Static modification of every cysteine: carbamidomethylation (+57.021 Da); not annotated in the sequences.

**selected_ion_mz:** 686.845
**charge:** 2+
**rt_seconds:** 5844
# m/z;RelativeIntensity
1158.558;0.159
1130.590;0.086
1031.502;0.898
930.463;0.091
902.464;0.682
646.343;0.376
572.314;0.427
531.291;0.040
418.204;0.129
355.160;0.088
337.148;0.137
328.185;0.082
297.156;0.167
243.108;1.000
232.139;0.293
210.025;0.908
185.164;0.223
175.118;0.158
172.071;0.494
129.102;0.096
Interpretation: GNAVEGSNLLADGR, probability 0.99
Formula: C55H93N19O22 | Explained intensity: 58% | Bonds covered: 8 of 13 | From protein: Metal-pseudopaline receptor CntO (PP_3155, Q88I46) | Observed mass: 1371.675 Da
Annotated peaks:
m/z 172.071: b2
m/z 175.118: y1
m/z 232.139: y2
m/z 243.108: b3
m/z 418.204: y4
m/z 531.291: y5
m/z 902.464: y9
m/z 1031.502: y10
m/z 1130.590: y11

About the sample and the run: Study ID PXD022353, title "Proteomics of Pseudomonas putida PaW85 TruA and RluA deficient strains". Derived from Pseudomonas putida KT2440. The sample: strain: PaW85 (KT2440 isogenic); material: whole cells; genotype: wild type; medium: M9 glucose + casamino acids; time: mid-log phase. Cleaved with trypsin. Instrument | LTQ Orbitrap XL.